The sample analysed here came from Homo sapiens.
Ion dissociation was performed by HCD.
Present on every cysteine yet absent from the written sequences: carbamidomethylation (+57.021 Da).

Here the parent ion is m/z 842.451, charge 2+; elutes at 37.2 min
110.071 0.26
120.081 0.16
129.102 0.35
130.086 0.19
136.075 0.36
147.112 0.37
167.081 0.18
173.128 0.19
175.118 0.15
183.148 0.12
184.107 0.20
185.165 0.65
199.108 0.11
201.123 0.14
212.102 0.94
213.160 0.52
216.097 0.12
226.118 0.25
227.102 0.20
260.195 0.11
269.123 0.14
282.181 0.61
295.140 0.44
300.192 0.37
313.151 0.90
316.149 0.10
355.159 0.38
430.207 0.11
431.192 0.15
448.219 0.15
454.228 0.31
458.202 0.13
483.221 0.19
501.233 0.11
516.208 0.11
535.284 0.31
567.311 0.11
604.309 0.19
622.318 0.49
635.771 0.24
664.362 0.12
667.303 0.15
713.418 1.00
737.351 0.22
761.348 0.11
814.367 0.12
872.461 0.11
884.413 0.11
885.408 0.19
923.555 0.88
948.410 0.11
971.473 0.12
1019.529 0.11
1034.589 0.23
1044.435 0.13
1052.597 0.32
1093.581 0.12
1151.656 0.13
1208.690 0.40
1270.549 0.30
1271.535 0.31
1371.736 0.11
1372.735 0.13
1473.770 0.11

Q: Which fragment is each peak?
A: 147.11 -> y1 +K, 260.20 -> y2 +L, 713.42 -> y6, 923.56 -> y8 +PL, 1052.60 -> y9 +E, 1151.66 -> y10 +V, 1208.69 -> y11 +G, 1371.74 -> y12 +Y, 212.10 -> b2 +PN, 313.15 -> b3 +T, 761.35 -> b7, 971.47 -> b9 +PL, 129.10 -> y1-H2O, 130.09 -> y1-NH3, 1034.59 -> y9-H2O, 295.14 -> b3-H2O, 458.20 -> b4-H2O, 516.21 -> b5-NH3, 184.11 -> a2, 185.17 -> internal VL-CO, 199.11 -> internal EP-CO, 213.16 -> internal VL, 216.10 -> internal NT, 226.12 -> internal PQ, 227.10 -> internal EP, 355.16 -> internal PQE, 454.23 -> internal PQEV, 567.31 -> internal PQEVL, 664.36 -> internal PLPQEV, 136.08 -> immonium Y, 1372.74 -> y12 M+1

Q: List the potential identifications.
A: PNTYGVEPLPQEVLK (confidence 99%)

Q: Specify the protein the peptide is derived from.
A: DNA replication licensing factor MCM2 (MCM2, P49736), residues 707 to 721.

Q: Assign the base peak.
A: m/z 713.418, ion y6, the last 6 residues (PQEVLK), charge 1+.

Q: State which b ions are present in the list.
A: b2, b3, b7 and b9.

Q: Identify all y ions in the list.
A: y1, y2, y6, y8, y9, y10, y11 and y12.